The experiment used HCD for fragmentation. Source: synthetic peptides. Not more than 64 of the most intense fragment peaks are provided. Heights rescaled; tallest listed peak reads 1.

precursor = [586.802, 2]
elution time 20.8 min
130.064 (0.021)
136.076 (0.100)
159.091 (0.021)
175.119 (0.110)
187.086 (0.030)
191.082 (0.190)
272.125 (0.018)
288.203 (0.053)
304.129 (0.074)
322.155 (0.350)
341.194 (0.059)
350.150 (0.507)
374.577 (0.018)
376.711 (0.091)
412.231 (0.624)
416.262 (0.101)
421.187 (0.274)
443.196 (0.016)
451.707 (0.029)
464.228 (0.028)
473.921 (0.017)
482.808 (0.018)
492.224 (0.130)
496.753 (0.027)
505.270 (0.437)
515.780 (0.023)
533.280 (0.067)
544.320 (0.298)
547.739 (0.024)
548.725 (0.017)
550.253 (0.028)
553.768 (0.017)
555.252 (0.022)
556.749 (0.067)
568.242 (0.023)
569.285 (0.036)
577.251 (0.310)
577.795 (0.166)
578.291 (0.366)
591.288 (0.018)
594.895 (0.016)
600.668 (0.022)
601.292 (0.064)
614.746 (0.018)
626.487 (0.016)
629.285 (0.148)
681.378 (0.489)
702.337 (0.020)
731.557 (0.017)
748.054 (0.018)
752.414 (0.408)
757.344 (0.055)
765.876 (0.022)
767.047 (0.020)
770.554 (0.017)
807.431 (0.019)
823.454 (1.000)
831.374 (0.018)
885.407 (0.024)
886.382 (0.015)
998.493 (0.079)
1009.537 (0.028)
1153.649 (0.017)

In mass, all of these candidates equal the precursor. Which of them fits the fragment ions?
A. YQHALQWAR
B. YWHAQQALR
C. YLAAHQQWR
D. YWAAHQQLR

Which one? D, YWAAHQQLR.

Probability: 0.99
Assigned peaks: Y immonium at 136.076, W immonium at 159.091, y1 at 175.119, y2 at 288.203, a2 at 322.155, y5²⁺ at 341.194, b2 at 350.150, y6²⁺ at 376.711, y7²⁺ at 412.231, y3 at 416.262, b3 at 421.187, a4 at 464.228, b4 at 492.224, y8-NH3²⁺ at 496.753, y8²⁺ at 505.270, y4 at 544.320, prec-H2O²⁺ at 577.795, prec-NH3²⁺ at 578.291, a5 at 601.292, b5 at 629.285, y5 at 681.378, y6 at 752.414, b6 at 757.344, y7 at 823.454, b7 at 885.407, b8 at 998.493, y8 at 1009.537